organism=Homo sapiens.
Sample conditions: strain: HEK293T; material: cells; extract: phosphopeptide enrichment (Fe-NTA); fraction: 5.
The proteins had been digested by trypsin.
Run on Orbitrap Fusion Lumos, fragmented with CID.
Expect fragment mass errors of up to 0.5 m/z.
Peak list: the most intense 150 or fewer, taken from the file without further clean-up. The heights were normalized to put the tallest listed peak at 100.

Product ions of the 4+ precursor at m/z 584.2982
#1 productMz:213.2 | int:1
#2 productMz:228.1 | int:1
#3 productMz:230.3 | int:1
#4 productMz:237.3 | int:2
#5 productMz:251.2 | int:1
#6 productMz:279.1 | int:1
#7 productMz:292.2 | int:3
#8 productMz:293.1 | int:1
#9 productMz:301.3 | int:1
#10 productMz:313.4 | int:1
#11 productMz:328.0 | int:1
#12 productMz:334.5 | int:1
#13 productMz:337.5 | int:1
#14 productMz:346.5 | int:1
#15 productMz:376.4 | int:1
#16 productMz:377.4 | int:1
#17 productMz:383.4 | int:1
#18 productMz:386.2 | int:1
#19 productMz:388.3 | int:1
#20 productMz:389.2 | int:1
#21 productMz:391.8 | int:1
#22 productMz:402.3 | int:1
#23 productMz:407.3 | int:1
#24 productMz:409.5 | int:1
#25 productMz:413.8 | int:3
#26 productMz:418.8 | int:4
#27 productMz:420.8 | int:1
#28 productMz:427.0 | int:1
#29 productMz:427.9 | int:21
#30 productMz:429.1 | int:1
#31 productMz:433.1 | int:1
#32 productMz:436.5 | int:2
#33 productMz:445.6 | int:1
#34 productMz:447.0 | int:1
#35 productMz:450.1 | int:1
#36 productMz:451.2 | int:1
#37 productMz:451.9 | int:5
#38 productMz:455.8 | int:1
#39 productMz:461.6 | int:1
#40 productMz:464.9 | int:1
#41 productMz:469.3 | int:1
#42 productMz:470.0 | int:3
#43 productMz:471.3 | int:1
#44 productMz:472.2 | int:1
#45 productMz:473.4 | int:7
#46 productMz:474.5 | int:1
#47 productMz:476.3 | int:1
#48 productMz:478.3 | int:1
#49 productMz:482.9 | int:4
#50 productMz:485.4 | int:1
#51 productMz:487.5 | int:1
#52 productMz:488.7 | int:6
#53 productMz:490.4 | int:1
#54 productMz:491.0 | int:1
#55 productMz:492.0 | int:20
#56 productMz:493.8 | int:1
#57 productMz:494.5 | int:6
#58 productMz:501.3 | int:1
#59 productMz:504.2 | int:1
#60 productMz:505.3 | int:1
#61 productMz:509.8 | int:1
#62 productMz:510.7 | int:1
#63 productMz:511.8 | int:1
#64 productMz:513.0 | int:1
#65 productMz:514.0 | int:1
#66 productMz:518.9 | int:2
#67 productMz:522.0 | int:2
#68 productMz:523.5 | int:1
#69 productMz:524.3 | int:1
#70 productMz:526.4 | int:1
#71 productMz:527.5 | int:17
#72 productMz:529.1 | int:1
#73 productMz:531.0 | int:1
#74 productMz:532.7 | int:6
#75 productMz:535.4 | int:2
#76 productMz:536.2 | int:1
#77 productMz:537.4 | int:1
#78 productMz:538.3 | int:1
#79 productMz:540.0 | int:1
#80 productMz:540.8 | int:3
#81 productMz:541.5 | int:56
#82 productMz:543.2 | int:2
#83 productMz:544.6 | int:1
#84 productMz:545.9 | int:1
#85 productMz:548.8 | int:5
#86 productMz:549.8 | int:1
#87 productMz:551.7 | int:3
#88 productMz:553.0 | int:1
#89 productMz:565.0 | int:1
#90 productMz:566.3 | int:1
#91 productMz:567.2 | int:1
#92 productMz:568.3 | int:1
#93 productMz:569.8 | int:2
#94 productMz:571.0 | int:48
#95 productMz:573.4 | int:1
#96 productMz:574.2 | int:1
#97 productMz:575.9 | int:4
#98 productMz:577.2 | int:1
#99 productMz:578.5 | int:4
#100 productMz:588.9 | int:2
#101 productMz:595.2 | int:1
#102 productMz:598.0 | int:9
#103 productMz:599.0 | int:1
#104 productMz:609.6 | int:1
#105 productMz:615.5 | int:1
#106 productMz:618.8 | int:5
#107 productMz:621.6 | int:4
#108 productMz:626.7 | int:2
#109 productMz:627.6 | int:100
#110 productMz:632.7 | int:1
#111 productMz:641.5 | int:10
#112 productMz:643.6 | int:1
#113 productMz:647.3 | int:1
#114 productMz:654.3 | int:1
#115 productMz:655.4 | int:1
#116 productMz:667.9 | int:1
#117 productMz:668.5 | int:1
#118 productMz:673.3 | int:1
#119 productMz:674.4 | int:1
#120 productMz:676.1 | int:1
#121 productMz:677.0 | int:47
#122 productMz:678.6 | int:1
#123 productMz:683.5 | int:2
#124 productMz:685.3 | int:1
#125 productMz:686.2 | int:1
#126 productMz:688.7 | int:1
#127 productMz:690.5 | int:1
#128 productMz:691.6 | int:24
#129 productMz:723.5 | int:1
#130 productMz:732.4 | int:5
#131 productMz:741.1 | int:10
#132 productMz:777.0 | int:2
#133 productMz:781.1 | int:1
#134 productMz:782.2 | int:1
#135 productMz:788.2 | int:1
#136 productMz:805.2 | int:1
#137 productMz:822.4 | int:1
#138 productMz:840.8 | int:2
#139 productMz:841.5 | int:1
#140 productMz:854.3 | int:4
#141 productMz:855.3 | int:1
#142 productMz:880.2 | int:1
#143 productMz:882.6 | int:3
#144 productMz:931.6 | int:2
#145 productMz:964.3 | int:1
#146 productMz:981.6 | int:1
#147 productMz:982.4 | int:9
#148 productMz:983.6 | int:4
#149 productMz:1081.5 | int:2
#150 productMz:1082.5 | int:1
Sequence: (tmt)-ASTSDYQVISDRQT(ph)PK(tmt)
Confidence: 98%
Modifications: a TMT 6/10/11-plex tag on the N-terminus, phosphorylation on T14 and a TMT 6/10/11-plex tag on K16
Molecular formula: C91[13C]8H163N24[15N]2O36P
Monoisotopic mass: 2333.1670 Da
Species: Homo sapiens
Order not shown by the fragments: A1-D5, D11-R12, Q13-T14, P15-K16
Labelled peaks: 473.4 y2+; 527.5 y6++; 571.0 y7++; 627.6 y8++; 677.0 y9++; 741.1 y10++; 548.8 y11+++; 691.6 b5+; 854.3 b6+; 427.9 b6++; 982.4 b7+; 492.0 b7++; 541.5 b8++; 598.0 b9++; 641.5 b10++; 777.0 b12++; 522.0 y7-H3PO4++; 578.5 y8-H3PO4++; 882.6 b14-H3PO4++; 474.5 y2+ M+1; 855.3 b6+ M+1; 983.6 b7+ M+1